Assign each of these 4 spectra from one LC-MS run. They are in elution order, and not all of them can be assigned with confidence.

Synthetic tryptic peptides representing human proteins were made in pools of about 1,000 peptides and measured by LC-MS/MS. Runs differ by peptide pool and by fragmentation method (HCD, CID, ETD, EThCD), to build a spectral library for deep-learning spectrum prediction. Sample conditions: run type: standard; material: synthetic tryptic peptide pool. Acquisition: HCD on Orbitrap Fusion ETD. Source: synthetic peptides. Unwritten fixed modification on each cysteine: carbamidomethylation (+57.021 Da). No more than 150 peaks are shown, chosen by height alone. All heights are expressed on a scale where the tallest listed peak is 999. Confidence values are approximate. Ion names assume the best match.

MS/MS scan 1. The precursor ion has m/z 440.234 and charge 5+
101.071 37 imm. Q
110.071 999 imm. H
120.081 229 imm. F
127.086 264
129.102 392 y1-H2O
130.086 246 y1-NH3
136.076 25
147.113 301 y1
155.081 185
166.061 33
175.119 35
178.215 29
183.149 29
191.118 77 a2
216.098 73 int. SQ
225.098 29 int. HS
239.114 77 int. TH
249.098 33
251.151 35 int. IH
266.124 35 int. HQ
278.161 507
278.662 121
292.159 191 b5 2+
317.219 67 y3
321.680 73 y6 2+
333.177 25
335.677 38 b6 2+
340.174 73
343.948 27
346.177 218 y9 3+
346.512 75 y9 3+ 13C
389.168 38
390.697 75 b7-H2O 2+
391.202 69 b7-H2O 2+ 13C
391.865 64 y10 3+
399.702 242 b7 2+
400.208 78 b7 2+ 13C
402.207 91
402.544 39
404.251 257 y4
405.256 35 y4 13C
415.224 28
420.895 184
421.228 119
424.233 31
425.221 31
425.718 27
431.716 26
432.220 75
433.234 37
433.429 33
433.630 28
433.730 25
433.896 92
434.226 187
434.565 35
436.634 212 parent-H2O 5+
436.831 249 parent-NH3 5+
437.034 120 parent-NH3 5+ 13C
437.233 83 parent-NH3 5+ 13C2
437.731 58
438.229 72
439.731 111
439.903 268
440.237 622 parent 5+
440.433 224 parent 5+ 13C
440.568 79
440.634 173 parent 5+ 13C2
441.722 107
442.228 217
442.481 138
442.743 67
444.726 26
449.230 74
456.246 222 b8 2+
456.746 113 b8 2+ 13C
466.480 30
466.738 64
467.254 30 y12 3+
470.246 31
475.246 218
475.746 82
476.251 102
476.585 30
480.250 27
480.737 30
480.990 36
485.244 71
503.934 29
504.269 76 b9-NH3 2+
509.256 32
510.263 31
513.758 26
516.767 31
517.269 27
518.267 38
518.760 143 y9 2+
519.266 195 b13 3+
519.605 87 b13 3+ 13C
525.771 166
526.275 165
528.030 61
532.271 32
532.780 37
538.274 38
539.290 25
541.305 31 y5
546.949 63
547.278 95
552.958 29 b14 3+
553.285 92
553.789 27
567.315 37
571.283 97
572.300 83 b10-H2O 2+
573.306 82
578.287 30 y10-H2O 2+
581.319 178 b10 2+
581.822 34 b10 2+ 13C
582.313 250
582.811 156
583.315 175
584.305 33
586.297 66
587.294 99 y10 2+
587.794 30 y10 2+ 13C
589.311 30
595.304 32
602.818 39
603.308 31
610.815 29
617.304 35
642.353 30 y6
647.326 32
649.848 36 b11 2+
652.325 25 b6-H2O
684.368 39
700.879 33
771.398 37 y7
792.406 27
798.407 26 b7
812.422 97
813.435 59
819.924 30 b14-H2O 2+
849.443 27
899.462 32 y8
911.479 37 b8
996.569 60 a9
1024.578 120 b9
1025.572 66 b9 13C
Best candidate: AFRAHSQLIHHQETHSGLK (0.99)
Formula: C96H149N33O27 | Theoretical neutral mass: 2196.1301 Da | Bonds covered: 13 of 18

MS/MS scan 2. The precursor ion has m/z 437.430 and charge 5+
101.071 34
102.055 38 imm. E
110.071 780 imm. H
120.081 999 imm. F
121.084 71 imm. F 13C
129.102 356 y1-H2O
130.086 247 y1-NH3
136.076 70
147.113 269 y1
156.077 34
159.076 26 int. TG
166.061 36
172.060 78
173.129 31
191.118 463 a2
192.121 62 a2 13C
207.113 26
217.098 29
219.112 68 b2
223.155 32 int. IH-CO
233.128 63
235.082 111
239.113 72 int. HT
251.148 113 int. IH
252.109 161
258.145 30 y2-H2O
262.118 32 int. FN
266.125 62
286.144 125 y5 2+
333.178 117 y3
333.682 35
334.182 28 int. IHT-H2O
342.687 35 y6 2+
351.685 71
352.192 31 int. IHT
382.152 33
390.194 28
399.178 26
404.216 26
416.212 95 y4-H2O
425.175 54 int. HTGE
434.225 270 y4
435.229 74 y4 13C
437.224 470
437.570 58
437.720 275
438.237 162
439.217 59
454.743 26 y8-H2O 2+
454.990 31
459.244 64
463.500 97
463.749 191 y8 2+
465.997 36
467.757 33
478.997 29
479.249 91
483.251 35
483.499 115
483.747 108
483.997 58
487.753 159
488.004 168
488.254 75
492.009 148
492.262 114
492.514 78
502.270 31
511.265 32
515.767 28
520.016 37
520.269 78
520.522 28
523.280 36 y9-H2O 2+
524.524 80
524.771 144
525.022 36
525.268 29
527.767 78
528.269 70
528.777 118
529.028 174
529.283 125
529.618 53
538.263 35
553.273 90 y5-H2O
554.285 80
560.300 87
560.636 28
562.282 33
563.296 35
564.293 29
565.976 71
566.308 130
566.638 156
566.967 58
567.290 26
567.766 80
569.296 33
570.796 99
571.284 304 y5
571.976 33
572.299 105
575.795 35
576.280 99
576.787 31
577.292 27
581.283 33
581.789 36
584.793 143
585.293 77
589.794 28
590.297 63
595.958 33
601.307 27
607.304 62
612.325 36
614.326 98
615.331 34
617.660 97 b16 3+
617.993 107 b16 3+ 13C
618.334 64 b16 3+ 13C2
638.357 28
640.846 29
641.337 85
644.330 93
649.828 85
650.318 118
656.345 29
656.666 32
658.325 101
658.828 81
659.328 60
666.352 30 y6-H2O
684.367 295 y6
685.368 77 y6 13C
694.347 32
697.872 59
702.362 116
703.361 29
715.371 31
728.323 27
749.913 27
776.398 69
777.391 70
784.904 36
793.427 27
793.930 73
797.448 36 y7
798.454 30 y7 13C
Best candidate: AFNN[+0.9840]SSTLRKHEIIHTGEK (0.50); AFN[+0.9840]NSSTLRKHEIIHTGEK (0.40)

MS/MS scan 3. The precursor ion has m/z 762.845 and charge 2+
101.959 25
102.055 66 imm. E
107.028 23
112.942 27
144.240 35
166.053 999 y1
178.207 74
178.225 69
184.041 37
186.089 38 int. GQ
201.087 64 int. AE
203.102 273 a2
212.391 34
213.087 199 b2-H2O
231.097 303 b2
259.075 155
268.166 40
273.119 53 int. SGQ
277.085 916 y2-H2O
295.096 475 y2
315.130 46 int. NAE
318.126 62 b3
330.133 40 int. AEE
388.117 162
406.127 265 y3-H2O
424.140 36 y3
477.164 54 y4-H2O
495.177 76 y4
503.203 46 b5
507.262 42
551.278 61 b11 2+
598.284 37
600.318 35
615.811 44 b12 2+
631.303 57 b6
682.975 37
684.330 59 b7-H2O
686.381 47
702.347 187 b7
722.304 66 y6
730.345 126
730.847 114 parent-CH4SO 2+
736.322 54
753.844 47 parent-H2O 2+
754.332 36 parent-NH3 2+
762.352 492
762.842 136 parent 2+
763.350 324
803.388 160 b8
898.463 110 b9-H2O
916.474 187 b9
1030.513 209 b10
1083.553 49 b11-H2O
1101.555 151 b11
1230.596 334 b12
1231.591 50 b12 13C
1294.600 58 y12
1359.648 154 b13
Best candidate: TESGQKATLNAEEM[+15.9949] (0.99)
Formula: C60H101N17O27S | Theoretical neutral mass: 1523.6774 Da | Bonds covered: 11 of 13 | Cleavage: one end was not made by the enzyme

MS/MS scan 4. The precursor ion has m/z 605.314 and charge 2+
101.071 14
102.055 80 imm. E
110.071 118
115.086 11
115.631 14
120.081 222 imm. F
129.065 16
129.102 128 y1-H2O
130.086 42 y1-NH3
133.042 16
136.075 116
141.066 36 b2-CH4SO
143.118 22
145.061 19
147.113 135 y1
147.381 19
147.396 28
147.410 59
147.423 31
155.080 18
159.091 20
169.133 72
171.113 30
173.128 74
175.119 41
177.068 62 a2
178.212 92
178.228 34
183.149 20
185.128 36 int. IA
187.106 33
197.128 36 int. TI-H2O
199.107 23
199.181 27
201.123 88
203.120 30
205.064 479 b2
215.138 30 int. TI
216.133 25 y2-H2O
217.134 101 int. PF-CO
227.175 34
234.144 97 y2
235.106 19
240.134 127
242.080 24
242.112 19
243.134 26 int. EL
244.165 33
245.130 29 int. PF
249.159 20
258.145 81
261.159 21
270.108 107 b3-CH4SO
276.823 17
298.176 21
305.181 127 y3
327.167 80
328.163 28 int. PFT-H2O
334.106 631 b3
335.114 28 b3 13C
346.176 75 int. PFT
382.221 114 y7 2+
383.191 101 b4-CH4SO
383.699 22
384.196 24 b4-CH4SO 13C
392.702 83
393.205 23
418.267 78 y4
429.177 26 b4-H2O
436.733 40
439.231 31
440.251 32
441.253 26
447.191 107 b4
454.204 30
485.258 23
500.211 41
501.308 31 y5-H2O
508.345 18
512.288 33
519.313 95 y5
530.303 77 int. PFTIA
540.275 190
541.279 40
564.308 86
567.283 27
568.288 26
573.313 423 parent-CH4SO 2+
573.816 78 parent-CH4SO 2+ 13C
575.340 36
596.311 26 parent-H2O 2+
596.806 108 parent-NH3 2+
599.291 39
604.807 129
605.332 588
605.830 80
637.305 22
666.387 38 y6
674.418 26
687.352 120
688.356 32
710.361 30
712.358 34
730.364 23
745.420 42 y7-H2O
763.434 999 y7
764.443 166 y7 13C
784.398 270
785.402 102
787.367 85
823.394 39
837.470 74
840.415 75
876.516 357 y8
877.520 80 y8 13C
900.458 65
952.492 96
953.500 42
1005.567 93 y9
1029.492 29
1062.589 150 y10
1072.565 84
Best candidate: M[+15.9949]GELPFTIASK (0.99)
Formula: C54H88N12O17S | Theoretical neutral mass: 1208.6111 Da | Bonds covered: 10 of 10 | Cleavage: one end was not made by the enzyme